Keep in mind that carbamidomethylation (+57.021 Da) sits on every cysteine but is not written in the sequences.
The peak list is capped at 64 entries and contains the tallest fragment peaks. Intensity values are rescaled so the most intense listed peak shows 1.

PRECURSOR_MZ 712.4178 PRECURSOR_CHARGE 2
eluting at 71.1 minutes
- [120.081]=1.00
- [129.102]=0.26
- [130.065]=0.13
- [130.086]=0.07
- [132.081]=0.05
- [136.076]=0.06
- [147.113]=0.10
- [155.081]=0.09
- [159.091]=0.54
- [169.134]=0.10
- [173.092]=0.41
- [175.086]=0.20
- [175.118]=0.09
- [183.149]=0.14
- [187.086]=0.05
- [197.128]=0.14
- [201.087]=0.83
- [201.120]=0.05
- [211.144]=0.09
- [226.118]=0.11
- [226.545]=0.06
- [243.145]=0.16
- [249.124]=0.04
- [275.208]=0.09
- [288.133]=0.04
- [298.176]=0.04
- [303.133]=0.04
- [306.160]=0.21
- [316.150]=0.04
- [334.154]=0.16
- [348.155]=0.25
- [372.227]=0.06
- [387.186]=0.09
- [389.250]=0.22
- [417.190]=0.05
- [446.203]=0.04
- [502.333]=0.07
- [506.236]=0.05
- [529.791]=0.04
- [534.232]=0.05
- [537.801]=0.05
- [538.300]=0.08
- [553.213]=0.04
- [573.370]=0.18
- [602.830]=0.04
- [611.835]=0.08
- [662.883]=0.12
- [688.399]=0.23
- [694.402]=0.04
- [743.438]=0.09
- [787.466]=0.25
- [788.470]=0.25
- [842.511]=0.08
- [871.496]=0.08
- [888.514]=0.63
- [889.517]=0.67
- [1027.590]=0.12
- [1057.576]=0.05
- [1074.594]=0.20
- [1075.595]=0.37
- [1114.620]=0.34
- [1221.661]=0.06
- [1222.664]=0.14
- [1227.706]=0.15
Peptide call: VPLSGQVNELLVR
Confidence: strong, 90%
Formula: C63H110N18O19
Explained intensity: 12%
Cleavages seen: 7 of 12
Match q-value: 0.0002
Species: Fervidobacterium pennivorans
Order not fixed by the main ion series: G5-Q6, N8-V12
What each peak is: y1 175.12; y6 743.44; y6(2+) 372.23; y7 842.51; y9 1027.59; y10 1114.62; y11 1227.71; y12(2+) 662.88; b2 197.13; a2 169.13

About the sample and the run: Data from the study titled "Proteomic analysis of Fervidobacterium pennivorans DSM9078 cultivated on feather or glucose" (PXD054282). The sample under study is from Fervidobacterium pennivorans DSM 9078. The sample was digested using trypsin. Instrument | Orbitrap Exploris 480.